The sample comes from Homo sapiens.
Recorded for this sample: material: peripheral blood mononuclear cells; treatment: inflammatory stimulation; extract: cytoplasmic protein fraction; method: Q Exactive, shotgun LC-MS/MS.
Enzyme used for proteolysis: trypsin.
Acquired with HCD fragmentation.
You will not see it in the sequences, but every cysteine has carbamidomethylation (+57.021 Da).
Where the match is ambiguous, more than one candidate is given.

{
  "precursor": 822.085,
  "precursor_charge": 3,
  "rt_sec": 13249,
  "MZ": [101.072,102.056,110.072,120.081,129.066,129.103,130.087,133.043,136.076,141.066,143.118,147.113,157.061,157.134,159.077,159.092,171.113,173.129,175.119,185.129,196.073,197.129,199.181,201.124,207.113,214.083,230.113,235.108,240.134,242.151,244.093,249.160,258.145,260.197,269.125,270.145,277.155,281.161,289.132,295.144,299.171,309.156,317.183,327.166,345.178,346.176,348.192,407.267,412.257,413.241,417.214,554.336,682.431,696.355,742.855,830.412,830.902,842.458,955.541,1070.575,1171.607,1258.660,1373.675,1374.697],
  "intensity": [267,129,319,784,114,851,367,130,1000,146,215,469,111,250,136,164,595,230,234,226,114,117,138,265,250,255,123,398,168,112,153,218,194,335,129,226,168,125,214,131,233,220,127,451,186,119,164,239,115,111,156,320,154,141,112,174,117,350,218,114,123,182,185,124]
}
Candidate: IGSSLYALGTQDSTDICKFFLK
P(correct): 99%
Molecular formula: C111H174N26O35S
Cleavages seen: 15 of 21
Protein match: Sorting nexin-6 (SNX6, Q9UNH7)
Organism: Homo sapiens
Precursor neutral mass: 2463.233 Da
Fragment annotation:
  101.07 imm Q
  120.08 imm F
  129.10 y1-H2O
  130.09 y1-NH3
  133.04 imm C(cam)
  136.08 imm Y
  141.07 int GT-H2O
  143.12 a2
  147.11 y1
  157.13 int AL-CO
  159.08 int GT
  171.11 b2
  173.13 int SL-CO
  185.13 int AL
  201.12 int SL
  207.11 int YA-CO
  230.11 int TQ
  235.11 int YA
  240.13 b3-H2O
  242.15 int ALG
  244.09 int QD
  249.16 int LY-CO
  258.15 b3
  260.20 y2
  277.16 int LY
  289.13 int CK
  295.14 int FF
  317.18 a4
  327.17 b4-H2O
  345.18 b4
  348.19 int LYA
  407.27 y3
  554.34 y4
  682.43 y5
  742.86 y12-NH3++
  830.41 y14++
  842.46 y6
  955.54 y7
  1070.58 y8
  1171.61 y9
  1258.66 y10
  1373.68 y11